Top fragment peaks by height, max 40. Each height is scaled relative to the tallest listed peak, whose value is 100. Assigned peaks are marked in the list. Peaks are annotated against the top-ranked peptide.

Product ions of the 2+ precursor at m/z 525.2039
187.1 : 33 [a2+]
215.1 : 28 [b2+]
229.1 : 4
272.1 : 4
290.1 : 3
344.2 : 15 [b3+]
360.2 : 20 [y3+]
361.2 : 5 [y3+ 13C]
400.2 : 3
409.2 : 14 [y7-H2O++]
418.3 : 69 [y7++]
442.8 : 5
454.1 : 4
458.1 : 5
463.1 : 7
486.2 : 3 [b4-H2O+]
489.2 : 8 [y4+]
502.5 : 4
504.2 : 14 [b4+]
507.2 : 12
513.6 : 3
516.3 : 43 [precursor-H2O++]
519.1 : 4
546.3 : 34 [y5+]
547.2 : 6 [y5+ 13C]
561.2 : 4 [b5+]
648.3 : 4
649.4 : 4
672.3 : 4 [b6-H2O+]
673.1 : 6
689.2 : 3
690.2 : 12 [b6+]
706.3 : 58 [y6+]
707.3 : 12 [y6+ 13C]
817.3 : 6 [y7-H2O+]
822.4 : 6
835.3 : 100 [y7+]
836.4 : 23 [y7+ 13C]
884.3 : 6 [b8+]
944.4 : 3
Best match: DVEC(cam)GEGHF (0.99)
Modified residues: carbamidomethylation on C4
Calculated mass: 1048.3920 Da
Precursor mass error: +1.2 ppm
Matched intensity: 86%
Source protein: Progranulin (GRN, P28799)
Residues: 518-526
Organism: Homo sapiens
Cleavage: one end was not made by the enzyme
Order not shown by the fragments: D1-V2, G7-H8

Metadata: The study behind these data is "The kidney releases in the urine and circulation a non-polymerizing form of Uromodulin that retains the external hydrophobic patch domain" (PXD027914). The sample was sourced from Homo sapiens. The sample: method: Orbitrap Fusion Lumos, chymotrypsin digest, CID. The digest was prepared with chymotrypsin. Fragmentation was carried out by CID. Expect fragment mass errors of up to 0.5 m/z.